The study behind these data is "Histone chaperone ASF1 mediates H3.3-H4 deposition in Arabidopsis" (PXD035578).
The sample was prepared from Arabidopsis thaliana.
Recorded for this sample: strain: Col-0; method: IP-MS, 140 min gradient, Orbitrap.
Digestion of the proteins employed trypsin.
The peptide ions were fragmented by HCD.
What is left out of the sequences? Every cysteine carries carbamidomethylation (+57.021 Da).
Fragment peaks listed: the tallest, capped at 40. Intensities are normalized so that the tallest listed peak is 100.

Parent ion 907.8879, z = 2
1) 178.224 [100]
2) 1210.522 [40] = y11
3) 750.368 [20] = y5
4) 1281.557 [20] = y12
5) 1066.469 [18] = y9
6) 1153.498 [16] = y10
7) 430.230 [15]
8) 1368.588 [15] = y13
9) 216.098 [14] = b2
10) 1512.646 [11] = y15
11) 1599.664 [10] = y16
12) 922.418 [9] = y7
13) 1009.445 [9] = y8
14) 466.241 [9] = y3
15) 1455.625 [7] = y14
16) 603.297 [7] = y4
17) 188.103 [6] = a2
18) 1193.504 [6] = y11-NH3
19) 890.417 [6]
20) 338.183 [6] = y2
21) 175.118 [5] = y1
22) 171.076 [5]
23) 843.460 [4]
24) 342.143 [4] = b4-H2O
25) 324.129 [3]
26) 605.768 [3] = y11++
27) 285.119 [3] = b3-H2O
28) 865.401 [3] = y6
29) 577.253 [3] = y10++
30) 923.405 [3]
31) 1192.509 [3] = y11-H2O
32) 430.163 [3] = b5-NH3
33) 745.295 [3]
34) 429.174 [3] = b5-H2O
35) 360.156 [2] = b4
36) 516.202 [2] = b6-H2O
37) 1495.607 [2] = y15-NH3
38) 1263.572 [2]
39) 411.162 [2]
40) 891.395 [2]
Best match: NTSGSSAGSGSGDFHQYR [99%]
Modified residues: none | Intensity explained: 64% | Bonds covered: 16 of 17 | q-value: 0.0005 | Peptide ends: one end was not made by the enzyme